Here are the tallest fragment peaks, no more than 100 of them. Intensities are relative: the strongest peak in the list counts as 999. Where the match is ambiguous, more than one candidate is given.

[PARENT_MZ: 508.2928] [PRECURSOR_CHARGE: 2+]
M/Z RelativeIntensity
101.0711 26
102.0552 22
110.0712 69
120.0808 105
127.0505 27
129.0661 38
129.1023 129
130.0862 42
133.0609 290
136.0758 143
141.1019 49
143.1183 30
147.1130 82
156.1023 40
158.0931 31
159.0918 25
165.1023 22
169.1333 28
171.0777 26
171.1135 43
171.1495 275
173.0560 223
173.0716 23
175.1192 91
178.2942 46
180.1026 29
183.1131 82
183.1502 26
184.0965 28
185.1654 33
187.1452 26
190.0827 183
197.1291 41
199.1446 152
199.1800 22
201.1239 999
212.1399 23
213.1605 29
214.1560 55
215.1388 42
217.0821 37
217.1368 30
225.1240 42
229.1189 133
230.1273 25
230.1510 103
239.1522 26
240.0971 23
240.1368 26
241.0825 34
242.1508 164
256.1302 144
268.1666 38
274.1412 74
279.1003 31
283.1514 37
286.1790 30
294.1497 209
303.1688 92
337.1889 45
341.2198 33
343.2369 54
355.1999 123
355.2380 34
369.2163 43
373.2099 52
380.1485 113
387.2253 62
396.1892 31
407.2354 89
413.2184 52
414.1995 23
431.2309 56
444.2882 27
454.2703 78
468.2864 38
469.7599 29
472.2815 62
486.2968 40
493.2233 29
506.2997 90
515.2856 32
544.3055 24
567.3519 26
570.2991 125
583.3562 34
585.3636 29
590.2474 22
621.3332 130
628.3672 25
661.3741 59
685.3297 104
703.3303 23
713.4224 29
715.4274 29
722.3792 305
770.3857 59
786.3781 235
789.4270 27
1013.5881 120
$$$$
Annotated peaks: 133.0609 is y1 +N, 190.0827 is y2 +G, 303.1688 is y3 +L, 431.2309 is y4 +Q, 544.3055 is y5 +L, 199.1446 is b2 +VV, 286.1790 is b3 +S, 373.2099 is b4 +S, 472.2815 is b5 +V, 585.3636 is b6 +L, 713.4224 is b7 +Q, 173.0560 is y2-NH3, 413.2184 is y4-H2O, 414.1995 is y4-NH3, 268.1666 is b3-H2O, 355.1999 is b4-H2O, 454.2703 is b5-H2O, 567.3519 is b6-H2O, 171.1495 is a2, 256.1302 is internal-VSS-H2O, 274.1412 is internal-VSS, 341.2198 is internal-VLQ, 355.2380 is internal-LQL, 387.2253 is internal-SSVL, 101.0711 is immonium Q
Interpretation: VVSSVLQLGN - confident, 99%
Mass error: +0.1 ppm
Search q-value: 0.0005
Precursor neutral mass: 1014.571 Da
Peptide ends: one end was not made by the enzyme

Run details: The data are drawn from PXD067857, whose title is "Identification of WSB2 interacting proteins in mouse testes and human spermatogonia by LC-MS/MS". The study covers Homo sapiens and Mus musculus. Conditions of this sample: material: testis lysate; treatment: anti-WSB2 pull-down. The peptides come from proteins digested with trypsin. Instrument = Orbitrap Fusion Lumos. Charge deconvolution was applied to those fragments whose charge was readable.